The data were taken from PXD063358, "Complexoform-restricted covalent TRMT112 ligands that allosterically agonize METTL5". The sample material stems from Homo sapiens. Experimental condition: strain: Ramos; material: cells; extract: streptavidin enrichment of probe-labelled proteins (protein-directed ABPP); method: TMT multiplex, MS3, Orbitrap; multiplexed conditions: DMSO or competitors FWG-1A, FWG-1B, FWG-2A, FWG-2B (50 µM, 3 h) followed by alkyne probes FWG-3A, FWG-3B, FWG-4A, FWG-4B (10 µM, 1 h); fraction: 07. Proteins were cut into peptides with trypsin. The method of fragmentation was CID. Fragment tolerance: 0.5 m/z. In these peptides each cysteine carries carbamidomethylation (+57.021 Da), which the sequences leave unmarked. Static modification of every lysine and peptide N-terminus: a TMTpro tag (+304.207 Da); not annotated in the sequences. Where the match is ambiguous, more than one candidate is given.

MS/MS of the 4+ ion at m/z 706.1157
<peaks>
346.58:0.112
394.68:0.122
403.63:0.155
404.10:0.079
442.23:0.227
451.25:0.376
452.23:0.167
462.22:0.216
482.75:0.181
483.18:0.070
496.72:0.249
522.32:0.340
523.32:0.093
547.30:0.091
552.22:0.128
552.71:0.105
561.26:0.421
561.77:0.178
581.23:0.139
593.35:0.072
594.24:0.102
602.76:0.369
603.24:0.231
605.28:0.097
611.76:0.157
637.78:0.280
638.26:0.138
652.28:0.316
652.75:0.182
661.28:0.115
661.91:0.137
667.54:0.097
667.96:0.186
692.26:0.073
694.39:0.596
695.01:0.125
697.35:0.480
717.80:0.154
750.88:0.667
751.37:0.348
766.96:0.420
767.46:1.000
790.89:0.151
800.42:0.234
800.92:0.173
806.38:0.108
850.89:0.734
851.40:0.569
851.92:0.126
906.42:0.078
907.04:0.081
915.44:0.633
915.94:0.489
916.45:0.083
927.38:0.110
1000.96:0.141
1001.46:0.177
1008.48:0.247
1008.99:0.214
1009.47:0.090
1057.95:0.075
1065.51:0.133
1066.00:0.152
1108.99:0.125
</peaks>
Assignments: 462.22 = y4; 581.23 = y10^2; 637.78 = y11^2; 694.39 = y12^2; 750.88 = y13^2; 800.42 = y14^2; 850.89 = y15^2; 915.44 = y16^2; 1008.48 = y17^2; 1066.00 = y18^2; 1108.99 = y19^2; 442.23 = b1; 605.28 = b2; 692.26 = b3; 806.38 = b4; 404.10 = b4^2; 496.72 = b5^2; 561.26 = b6^2; 611.76 = b7^2; 906.42 = y16-18^2
Match: HYSNWETVLILEELRGDEGTR
Confidence: high, 99%
Chemical formula: C118[13C]7H194N32[15N]2O40; Calculated monoisotopic mass: 2820.4367 Da; Mass error: -1.1 ppm; Intensity explained: 37%; Bonds covered: 12 of 20; Order not fixed by the main ion series: E12-D17, E18-R21